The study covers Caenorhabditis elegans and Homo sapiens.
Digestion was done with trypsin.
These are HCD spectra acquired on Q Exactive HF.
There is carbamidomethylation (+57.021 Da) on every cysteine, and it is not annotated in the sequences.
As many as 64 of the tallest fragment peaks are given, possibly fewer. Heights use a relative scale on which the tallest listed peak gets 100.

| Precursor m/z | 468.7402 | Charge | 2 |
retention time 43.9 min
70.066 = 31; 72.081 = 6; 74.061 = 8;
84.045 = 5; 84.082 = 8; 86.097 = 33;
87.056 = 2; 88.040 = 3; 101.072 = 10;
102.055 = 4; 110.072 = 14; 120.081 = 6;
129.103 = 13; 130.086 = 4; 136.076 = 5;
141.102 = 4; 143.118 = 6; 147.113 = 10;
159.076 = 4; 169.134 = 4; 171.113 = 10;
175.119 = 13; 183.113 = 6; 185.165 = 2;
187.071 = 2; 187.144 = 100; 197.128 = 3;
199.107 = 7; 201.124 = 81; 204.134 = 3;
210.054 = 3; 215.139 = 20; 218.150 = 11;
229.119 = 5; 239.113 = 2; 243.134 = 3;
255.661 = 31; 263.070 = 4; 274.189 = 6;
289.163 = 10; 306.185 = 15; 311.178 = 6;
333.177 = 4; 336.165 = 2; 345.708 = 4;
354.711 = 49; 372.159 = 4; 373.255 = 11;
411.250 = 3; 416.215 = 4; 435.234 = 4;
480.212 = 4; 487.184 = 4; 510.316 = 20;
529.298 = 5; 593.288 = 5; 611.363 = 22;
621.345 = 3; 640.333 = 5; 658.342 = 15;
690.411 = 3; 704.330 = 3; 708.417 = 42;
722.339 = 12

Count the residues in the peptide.
A total of 8 residues.

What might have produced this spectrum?
TLELM[Oxidation]DAK
Match confidence: 0.99
Alternatives: none in contention

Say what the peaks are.
74.061,a1
84.045,imm E-H2O
84.082,imm K-NH3
86.097,imm L/I
88.040,imm D
102.055,imm E
129.103,y1-H2O
130.086,y1-NH3
147.113,y1
187.144,a2
197.128,b2-H2O
201.124,y2-NH3
215.139,b2
218.150,y2
333.177,y3
416.215,y4-CH4SO
480.212,y4
529.298,y5-CH4SO
658.342,y6-CH4SO
704.330,y6-H2O
722.339,y6

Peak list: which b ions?
b2.

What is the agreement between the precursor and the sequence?
With a calculated m/z of 468.7390, the error comes to +2.6 ppm.